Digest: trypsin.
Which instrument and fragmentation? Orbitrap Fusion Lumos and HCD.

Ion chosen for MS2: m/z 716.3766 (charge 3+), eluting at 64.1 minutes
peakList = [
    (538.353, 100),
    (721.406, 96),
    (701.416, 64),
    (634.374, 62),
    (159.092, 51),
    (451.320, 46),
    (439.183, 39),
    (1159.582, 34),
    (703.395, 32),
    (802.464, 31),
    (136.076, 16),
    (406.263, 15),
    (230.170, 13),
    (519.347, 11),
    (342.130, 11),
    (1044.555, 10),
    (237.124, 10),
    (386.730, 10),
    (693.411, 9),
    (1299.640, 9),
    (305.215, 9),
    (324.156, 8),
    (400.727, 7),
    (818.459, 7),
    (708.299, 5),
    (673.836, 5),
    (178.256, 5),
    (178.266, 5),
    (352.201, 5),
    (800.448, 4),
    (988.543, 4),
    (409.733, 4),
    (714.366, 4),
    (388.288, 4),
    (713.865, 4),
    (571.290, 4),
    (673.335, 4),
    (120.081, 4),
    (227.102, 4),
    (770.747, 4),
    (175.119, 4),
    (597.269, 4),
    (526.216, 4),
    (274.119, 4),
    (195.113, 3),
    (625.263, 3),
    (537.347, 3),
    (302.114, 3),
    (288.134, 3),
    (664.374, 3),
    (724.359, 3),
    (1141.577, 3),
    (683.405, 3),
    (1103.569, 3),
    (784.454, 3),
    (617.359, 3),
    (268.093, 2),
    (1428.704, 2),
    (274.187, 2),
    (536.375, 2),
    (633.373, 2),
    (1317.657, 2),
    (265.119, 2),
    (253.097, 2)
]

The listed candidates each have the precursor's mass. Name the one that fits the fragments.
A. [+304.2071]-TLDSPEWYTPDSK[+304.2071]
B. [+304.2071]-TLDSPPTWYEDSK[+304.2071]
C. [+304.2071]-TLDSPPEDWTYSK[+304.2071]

The answer is C, [+304.2071]-TLDSPPEDWTYSK[+304.2071]. For the b and y ions, the match counts are 8 for A, 8 for B and 14 for C.

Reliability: 99%
Interpreted peaks: y1 (451.320) | y2 (538.353) | y3 (701.416) | y4 (802.464) | y5 (988.543) | y6 (1103.569) | y9^2 (713.865) | b1 (406.263) | b2 (519.347) | b3 (634.374) | b4 (721.406) | b5 (818.459) | b7 (1044.555) | b8 (1159.582) | y3-H2O (683.405) | y4-H2O (784.454) | b4-H2O (703.395) | b5-H2O (800.448) | b8-H2O (1141.577) | b10-H2O (1428.704) | a4 (693.411) | internal-PP (195.113) | internal-PE (227.102) | internal-TY-CO (237.124) | internal-TY (265.119) | internal-DW-CO (274.119) | internal-WT (288.134) | internal-DW (302.114) | internal-PPE (324.156) | internal-PED (342.130) | internal-PPED (439.183) | internal-PPEDW (625.263) | Y immonium (136.076) | W immonium (159.092) | cleaved tag (305.215) | y9^2 isotope (714.366)